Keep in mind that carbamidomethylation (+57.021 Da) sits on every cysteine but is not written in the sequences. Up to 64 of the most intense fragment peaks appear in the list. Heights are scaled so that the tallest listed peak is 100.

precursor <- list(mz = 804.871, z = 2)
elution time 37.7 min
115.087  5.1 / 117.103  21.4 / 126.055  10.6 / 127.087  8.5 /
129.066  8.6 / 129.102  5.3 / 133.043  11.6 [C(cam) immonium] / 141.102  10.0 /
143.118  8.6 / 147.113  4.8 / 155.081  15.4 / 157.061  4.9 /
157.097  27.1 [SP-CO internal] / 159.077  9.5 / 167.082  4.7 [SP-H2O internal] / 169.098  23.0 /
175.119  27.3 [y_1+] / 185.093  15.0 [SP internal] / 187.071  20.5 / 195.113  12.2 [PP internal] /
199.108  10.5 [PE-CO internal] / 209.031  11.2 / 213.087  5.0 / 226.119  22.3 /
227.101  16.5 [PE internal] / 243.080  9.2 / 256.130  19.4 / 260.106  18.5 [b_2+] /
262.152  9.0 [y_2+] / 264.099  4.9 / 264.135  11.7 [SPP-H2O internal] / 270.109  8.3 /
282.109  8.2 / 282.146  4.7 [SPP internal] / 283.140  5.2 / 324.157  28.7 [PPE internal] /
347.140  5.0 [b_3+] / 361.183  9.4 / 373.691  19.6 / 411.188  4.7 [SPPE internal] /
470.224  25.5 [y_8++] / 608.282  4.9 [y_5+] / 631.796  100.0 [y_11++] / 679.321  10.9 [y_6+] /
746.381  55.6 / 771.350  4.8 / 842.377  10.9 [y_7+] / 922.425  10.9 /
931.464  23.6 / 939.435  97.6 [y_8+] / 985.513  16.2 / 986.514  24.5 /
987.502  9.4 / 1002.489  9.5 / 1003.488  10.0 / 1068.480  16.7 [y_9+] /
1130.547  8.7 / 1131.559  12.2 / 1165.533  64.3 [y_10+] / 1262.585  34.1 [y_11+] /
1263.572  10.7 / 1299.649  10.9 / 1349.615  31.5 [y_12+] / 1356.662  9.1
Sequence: VCSPPEPYAMQSSR (high)
Modifications: only the fixed ones | Molecular formula: C67H105N19O23S2 | Intensity explained: 55% | Source protein: Alpha-2-macroglobulin (A2M, A0ABI7YCN6) | Position in protein: 679-692 | Observed mass: 1607.727 Da | Residues the ladder does not order: V1-C2, M10-S12

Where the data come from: The material is from Felis catus. Sample conditions: material: brain tissue; health: healthy. Enzymatic digestion was performed using trypsin. For these measurements the instrument was Q Exactive HF and fragmentation was done by HCD.